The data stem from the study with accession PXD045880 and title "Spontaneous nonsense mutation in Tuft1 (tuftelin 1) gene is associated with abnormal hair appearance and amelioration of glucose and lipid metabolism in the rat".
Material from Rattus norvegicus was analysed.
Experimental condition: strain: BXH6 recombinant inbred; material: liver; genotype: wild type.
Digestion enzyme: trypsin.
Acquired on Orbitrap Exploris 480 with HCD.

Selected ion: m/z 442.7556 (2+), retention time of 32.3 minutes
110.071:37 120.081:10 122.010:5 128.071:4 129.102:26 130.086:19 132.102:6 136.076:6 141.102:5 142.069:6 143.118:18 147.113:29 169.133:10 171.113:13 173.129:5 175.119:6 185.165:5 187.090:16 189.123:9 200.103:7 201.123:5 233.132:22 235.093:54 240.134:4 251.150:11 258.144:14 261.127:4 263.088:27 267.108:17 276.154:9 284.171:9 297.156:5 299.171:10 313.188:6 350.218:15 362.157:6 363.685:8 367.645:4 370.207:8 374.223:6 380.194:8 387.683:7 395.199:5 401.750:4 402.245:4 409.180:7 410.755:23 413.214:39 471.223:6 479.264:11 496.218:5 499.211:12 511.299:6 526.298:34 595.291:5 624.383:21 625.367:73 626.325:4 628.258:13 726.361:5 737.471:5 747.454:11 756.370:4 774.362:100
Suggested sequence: M(ox)LLNLHK
ID confidence: 0.99
Bonds covered: 5 of 6
Identified fragments:
y1	147.113
y2	284.171
y4	511.299
y5	624.383
y6	737.471
b2	261.127
y1-H2O	129.102
y1-NH3	130.086
b4-NH3	471.223
a2	233.132
parent-CH4SO²⁺	410.755
Imm-H	110.071